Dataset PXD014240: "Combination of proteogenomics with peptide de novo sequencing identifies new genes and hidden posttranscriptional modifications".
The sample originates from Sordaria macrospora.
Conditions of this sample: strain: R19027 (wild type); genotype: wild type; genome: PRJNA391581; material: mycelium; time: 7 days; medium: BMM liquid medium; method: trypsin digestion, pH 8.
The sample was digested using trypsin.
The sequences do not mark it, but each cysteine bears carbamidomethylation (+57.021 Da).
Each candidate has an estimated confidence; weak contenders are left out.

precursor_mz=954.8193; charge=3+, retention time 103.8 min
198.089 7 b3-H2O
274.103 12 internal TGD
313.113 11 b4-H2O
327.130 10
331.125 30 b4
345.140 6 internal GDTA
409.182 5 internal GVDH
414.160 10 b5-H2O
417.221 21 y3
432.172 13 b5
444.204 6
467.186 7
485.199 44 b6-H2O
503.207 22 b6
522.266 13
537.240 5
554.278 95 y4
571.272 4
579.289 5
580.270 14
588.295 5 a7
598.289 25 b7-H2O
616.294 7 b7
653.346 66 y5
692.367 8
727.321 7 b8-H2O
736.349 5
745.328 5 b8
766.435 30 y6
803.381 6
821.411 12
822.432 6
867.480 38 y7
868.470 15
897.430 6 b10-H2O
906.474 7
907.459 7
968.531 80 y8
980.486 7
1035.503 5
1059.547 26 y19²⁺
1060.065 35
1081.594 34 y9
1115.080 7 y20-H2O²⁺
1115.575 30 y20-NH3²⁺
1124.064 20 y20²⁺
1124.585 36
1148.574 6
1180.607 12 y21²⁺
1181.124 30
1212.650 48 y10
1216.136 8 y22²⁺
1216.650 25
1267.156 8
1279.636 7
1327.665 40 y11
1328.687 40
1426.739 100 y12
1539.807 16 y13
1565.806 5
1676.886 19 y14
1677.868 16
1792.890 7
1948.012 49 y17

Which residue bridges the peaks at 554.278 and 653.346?
They sit 99.068 apart, and that matches valine (V) (residue mass 99.068).

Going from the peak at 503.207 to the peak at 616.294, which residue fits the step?
Difference 113.087, in line with leucine or isoleucine (L/I) (residue mass 113.084).

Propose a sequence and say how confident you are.
GTGDTAIEGLGVDHIVDMLTTLVHNQR
Reliability: 0.99